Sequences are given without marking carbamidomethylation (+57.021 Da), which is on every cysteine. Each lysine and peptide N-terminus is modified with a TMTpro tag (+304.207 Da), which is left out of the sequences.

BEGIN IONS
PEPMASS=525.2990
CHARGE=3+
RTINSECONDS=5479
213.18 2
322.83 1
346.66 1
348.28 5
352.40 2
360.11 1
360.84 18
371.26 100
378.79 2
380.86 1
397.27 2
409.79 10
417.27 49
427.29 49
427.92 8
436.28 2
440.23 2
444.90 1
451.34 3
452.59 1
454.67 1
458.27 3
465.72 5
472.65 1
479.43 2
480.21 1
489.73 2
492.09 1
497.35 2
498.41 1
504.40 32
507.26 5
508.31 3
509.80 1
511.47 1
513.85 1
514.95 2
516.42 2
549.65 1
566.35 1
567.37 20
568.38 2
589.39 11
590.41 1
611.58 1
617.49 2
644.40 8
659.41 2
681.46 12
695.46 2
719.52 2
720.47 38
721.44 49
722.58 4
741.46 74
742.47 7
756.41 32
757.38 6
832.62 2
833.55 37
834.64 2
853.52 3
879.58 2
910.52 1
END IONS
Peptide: VGQMLPPAPGFR
Match confidence: probable, 90%
Alternative assignments: none
Mods: only the fixed ones; Monoisotopic mass: 1572.8771 Da; Precursor mass error: -1.2 ppm; Cleavages seen: 4 of 11; Source protein: Protein PAT1 homolog 1 (PATL1, Q86TB9); Residues: 305-316; Protein's organism: Homo sapiens
Peaks accounted for: 360.84 b4^2, 371.26 y7^2, 417.27 b5^2, 427.92 y8^2, 458.27 y4-H2O, 465.72 b6^2, 589.39 b3, 590.41 b3 isotope, 644.40 y6, 720.47 b4, 741.46 y7, 742.47 y7 isotope, 833.55 b5, 834.64 b5 isotope

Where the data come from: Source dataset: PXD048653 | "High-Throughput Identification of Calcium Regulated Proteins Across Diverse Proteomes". Taxon: Homo sapiens. Cleavage enzyme: trypsin. Setup: Orbitrap Eclipse, CID. The fragment scans are low resolution (about ±0.5 m/z).